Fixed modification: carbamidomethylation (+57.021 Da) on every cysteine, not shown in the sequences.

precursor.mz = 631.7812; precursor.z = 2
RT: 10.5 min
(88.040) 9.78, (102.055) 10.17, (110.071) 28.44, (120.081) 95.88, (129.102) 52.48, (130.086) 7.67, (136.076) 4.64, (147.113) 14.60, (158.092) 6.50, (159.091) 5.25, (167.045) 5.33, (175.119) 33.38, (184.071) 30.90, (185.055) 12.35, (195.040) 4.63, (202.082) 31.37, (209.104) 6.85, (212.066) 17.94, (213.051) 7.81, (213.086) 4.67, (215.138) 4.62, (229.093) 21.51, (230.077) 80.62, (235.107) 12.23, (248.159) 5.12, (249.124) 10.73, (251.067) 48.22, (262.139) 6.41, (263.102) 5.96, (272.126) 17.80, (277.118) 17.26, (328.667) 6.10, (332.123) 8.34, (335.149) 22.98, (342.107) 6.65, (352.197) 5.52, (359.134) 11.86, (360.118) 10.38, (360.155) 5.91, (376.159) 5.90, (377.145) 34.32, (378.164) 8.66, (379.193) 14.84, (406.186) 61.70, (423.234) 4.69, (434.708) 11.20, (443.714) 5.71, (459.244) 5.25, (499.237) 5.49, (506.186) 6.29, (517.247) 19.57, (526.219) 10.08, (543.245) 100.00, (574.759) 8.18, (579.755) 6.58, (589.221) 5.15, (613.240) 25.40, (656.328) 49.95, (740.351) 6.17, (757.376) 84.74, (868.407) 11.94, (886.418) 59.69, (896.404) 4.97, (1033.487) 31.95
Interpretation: NN(deam)FETLHACR
Confidence in the match: 60%
Alternative assignments: N(deam)NFETLHACR (confidence 35%)
These differ only in where the modification sits.
Peak annotations (top candidate):
Imm-E	102.055
Imm-H	110.071
Imm-F	120.081
y1-NH3	158.092
y1	175.119
a2	202.082
int(HA)	209.104
b2-H2O	212.066
b2-NH3	213.051
int(TL)	215.138
b2	230.077
int(N(deam)F-CO)	235.107
int(FE-CO)	249.124
int(N(deam)F)	263.102
int(FE)	277.118
y5++	328.667
y2	335.149
int(TLH)	352.197
b3-H2O	359.134
b3-NH3	360.118
int(FET-H2O)	360.155
b3	377.145
int(FET)	378.164
y6++	379.193
y3	406.186
int(TLHA)	423.234
y7-H2O++	434.708
y7++	443.714
b4	506.186
y8++	517.247
y4-NH3	526.219
y4	543.245
y9++	574.759
b5-H2O	589.221
y5	656.328
y6-NH3	740.351
y6	757.376
y7-H2O	868.407
y7	886.418
y8	1033.487

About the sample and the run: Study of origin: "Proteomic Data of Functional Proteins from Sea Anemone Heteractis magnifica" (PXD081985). Experimental condition: organism: Heteractis magnifica; material: tentacle tissue. Protease used: trypsin. Spectra were recorded on Q Exactive using HCD fragmentation.